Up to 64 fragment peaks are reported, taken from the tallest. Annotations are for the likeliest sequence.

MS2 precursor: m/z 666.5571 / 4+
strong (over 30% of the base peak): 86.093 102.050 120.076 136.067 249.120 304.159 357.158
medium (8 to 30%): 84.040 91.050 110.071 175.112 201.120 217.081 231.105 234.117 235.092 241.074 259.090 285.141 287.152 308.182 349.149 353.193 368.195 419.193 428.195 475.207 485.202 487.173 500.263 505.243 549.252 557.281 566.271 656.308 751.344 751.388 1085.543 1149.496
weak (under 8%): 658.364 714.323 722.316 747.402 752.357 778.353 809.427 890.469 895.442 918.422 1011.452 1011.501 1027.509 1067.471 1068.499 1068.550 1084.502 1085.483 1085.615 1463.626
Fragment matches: y1 = 175.112 | y2 = 304.159 | y3 = 419.193 | y4 = 566.271 | y6 = 751.344 | y8 = 1027.509 | y9 = 1084.502 | b3 = 357.158 | b4 = 428.195 | b5 = 485.202 | y4-NH3 = 549.252 | y8-H2O^2 = 505.243 | y9-NH3 = 1067.471 | internal-YNA = 349.149 | H immonium = 110.071 | y6 iso1 = 752.357
Plausible peptides:
#1 C(cam)PVAGYEFEEFIHGIYNAFDER (confidence 90%)
Monoisotopic mass: 2662.1798 Da; Mass error: +7.3 ppm; Backbone bonds with an ion: 10 of 21; Neutral mass: 2662.199 Da

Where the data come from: The digestion used trypsin.